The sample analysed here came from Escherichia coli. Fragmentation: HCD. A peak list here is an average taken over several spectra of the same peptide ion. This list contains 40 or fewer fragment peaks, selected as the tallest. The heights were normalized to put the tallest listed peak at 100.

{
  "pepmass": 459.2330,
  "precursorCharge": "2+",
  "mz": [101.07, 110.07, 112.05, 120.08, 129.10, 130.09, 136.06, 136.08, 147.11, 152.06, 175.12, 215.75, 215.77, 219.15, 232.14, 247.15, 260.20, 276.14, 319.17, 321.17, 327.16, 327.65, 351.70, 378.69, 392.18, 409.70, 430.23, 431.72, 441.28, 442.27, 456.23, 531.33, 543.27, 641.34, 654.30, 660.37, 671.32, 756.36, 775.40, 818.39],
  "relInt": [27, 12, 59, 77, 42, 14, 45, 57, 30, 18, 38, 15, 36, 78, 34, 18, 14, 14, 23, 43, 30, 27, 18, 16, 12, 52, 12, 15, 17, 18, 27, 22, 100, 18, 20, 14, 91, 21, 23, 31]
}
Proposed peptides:
#1 VFQSHSGR	near certain
Chemical formula: C39H60N14O12 | Share of listed intensity explained: 55% | Bond coverage: 7 of 7 | Protein's organism: Escherichia coli | Residues the ladder does not order: none
Peak assignments: Imm-Q 101.07, Imm-H 110.07, Imm-F 120.08, y1 175.12, a2 219.15, y2 232.14, b2 247.15, internal FQ 276.14, y3 319.17, y6-H2O 2+ 327.16, y6-NH3 2+ 327.65, y7 2+ 409.70, y4 456.23, y5 543.27, y6-NH3 654.30, y6 671.32, y7 818.39